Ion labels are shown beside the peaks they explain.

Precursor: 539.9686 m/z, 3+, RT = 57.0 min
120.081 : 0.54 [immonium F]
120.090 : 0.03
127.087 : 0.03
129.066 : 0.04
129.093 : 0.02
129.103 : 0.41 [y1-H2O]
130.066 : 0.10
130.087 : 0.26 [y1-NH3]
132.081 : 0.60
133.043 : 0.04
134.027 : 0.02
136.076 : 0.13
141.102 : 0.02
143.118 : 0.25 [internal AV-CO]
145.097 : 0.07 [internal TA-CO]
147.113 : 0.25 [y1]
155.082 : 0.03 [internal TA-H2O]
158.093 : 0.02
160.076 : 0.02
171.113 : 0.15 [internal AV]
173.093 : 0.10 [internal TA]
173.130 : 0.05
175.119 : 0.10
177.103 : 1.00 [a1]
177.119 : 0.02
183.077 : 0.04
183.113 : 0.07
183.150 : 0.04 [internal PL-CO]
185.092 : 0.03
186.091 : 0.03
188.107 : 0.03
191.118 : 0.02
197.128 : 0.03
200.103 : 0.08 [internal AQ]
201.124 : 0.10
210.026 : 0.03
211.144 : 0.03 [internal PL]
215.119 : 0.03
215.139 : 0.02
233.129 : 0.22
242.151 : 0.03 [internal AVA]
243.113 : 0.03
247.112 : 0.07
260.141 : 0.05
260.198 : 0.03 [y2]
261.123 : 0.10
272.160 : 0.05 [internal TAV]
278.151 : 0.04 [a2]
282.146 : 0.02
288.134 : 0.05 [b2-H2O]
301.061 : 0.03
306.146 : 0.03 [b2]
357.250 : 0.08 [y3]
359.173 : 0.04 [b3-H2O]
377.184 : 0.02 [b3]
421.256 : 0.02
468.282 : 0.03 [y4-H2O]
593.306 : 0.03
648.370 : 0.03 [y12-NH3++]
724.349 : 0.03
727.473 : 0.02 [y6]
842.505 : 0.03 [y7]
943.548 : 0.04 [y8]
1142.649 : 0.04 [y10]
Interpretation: (cam)-FTAVAQTDLKEPLK
Match probability: 75%
Alternatives: something else - 25%

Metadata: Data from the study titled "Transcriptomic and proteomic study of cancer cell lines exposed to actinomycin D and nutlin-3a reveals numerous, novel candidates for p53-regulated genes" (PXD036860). The sample under study is from Homo sapiens. Sample conditions: strain: A549; time: 48 h; medium: DMEM + 10% FBS 24 h, then serum-free DMEM 24 h. Protease used: trypsin. The instrument in this experiment was Q Exactive; ions were fragmented by HCD.